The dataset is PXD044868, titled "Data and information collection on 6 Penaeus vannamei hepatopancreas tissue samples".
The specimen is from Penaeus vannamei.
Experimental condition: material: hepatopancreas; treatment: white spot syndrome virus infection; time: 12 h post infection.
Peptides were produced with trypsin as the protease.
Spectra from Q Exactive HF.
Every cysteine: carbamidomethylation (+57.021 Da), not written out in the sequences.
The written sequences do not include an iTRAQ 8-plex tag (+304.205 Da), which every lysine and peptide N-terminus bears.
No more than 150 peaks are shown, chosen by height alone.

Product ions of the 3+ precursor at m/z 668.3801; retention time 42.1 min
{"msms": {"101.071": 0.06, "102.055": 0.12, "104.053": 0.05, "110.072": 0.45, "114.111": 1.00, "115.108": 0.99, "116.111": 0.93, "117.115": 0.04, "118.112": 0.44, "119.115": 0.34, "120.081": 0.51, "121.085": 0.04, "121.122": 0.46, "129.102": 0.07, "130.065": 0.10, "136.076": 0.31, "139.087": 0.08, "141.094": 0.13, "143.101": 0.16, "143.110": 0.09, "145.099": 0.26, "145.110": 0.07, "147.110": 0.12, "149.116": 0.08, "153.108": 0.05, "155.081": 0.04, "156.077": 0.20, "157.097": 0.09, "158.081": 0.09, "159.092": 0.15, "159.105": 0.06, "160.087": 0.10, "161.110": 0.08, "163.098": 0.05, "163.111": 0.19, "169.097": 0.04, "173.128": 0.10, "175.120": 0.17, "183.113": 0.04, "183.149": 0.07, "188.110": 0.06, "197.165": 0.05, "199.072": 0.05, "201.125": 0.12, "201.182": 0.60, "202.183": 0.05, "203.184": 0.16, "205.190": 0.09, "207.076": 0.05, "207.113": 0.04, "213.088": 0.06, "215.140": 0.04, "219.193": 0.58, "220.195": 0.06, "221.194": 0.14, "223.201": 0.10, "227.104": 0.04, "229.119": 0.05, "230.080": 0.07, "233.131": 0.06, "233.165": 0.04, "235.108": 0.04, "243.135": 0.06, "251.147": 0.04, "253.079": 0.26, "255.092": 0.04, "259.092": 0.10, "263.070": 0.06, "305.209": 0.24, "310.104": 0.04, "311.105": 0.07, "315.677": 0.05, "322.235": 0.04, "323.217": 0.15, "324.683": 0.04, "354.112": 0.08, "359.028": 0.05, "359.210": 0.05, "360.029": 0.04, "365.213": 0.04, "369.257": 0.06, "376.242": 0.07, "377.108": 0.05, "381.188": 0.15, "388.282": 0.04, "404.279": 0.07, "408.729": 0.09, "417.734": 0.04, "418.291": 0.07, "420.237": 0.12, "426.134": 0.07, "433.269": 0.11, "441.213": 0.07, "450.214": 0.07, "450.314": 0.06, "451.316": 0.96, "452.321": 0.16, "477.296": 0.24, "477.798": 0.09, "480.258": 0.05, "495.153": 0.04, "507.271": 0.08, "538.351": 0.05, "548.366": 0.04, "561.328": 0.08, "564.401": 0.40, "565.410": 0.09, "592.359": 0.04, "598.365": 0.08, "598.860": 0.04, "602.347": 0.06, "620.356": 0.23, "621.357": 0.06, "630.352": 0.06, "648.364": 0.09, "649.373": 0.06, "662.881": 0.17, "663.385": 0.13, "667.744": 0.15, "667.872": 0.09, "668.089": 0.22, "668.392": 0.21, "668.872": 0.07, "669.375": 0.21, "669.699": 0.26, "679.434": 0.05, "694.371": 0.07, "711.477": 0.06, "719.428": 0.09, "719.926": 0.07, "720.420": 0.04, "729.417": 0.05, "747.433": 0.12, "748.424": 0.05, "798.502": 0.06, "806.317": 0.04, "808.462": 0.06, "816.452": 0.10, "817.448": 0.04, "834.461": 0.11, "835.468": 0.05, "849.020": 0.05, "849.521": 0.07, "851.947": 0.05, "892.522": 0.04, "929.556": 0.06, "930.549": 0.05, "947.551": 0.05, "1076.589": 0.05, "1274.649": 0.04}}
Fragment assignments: 451.316 [y1], 564.401 [y2], 711.477 [y3], 798.502 [y4], 433.269 [b1], 561.328 [b2], 648.364 [b3], 747.433 [b4], 834.461 [b5], 947.551 [b6], 1076.589 [b7], 630.352 [b3-18], 729.417 [b4-18], 816.452 [b5-18], 1274.649 [b9-18], 620.356 [a3], 101.071 [immonium Q], 102.055 [immonium E], 114.111 [reporter ion], 115.108 [reporter ion], 116.111 [reporter ion], 117.115 [reporter ion], 118.112 [reporter ion], 119.115 [reporter ion], 121.122 [reporter ion], 452.321 [y1 M+1], 565.410 [y2 M+1], 621.357 [a3 M+1], 649.373 [b3 M+1], 817.448 [b5-18 M+1], 835.468 [b5 M+1]
Top candidate: QQSVSLEESFIK
Assignment confidence: confident
Elemental formula: C75[13C]14H147N21[15N]2O28
Mass error: -0.6 ppm
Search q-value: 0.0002
Source protein: Calcium-activated chloride channel regulator-1-like protein (A0A7U3TPT3)
Measured neutral mass: 2002.118 Da
Residues the ladder does not order: none